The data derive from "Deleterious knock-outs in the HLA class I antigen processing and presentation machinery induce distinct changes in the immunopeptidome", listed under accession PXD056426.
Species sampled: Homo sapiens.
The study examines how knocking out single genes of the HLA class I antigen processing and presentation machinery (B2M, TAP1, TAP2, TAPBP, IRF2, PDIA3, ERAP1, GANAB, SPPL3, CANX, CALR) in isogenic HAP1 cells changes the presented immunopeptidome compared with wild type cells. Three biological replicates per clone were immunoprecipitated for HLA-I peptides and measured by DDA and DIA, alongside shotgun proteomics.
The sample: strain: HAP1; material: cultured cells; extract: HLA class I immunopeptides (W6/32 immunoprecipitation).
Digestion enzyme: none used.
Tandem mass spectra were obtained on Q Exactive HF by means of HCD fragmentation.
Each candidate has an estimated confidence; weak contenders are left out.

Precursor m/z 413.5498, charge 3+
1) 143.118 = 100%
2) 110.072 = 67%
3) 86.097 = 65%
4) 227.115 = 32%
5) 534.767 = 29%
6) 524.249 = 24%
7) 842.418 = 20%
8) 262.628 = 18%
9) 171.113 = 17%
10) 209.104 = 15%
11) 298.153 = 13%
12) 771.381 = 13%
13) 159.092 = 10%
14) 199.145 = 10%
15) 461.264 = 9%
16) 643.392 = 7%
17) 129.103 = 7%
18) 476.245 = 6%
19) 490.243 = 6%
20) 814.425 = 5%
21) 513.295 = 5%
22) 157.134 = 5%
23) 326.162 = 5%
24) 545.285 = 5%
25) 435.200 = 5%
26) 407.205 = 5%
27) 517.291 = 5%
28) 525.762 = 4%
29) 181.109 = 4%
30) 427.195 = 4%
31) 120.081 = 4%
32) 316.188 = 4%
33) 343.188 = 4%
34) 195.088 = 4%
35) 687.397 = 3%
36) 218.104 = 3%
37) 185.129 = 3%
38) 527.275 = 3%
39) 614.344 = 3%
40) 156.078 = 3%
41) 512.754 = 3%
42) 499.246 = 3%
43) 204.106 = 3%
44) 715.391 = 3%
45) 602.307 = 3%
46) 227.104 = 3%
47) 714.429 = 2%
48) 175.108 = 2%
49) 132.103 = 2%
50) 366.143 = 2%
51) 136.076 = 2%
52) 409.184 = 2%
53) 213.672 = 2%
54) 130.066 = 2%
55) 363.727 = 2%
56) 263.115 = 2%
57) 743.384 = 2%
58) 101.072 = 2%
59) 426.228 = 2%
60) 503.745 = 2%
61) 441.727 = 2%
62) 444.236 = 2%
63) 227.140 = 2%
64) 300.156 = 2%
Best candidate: GLWRTTPEAHA
Confidence: 99%
Modifications: none
Elemental formula: C55H83N17O16
Calculated mass: 1237.6204 Da
Mass error: +5.8 ppm
Cleavages seen: 8 of 10
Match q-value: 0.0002
Precursor neutral mass: 1237.628 Da
Order not fixed by the main ion series: G1-L2, H10-A11
Fragment ions: L/I immonium (86.097) | H immonium (110.072) | a2+ (143.118) | W immonium (159.092) | b2+ (171.113) | y2-H2O+ (209.104) | int PE (227.104) | y2+ (227.115) | y5++ (262.628) | y3+ (298.153) | int TTP (300.156) | int WR (343.188) | y4-H2O+ (409.184) | int WRT-H2O (426.228) | y4+ (427.195) | int PEAH (435.200) | y8++ (441.727) | int WRT (444.236) | b4+ (513.295) | y5+ (524.249) | y9-H2O++ (525.762) | y9++ (534.767) | int WRTT (545.285) | b5+ (614.344) | a6+ (687.397) | b6+ (715.391)